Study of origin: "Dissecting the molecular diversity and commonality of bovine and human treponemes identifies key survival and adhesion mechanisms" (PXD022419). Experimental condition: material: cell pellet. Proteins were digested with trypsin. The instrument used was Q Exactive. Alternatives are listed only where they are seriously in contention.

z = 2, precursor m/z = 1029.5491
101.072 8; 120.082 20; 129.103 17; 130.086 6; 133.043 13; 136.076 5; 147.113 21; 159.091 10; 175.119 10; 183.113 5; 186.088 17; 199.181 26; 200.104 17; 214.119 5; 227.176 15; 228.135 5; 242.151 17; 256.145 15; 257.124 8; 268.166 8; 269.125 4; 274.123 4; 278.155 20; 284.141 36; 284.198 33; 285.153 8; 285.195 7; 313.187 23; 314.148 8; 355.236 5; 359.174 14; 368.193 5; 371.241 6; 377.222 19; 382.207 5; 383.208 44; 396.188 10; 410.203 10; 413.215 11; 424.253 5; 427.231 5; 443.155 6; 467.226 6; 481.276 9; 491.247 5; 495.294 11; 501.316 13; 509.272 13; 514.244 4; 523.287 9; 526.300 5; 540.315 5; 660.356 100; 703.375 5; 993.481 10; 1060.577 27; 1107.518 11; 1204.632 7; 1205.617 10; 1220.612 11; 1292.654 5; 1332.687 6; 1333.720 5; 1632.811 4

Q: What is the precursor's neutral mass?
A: 2057.084 Da; that is (m/z − 1.00728) times 2.

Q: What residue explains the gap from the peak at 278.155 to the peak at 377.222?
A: The gap amounts to 99.067; the matching residue is valine (V) at residue mass 99.068.

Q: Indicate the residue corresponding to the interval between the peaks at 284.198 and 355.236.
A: Spacing 71.038 -> alanine (A), residue mass 71.037.

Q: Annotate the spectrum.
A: y1 (147.11); y2 (278.16); y3 (377.22); y5 (660.36); y8 (993.48); y9 (1107.52); y10 (1220.61); y14 (1632.81); b2 (227.18); b3 (284.20); b4 (355.24); b6 (540.32); y1-H2O (129.10); y1-NH3 (130.09); b6-NH3 (523.29); a2 (199.18); int. GAA (200.10); int. LGA (242.15); int. AAN (257.12); int. QAL (313.19); int. GAAN (314.15); int. PWV (383.21); int. ANVQ (413.22); int. QALN (427.23); immonium Q (101.07); immonium F (120.08); immonium W (159.09)

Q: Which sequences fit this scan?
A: ILGAANVQALNGFEPWVMK (99%)

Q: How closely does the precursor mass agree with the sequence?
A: The theoretical value, m/z 1029.5457, yields a relative error of +3.3 ppm.

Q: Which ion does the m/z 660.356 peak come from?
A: m/z 660.356 represents y5, namely the last 5 residues (PWVMK), charge 1+.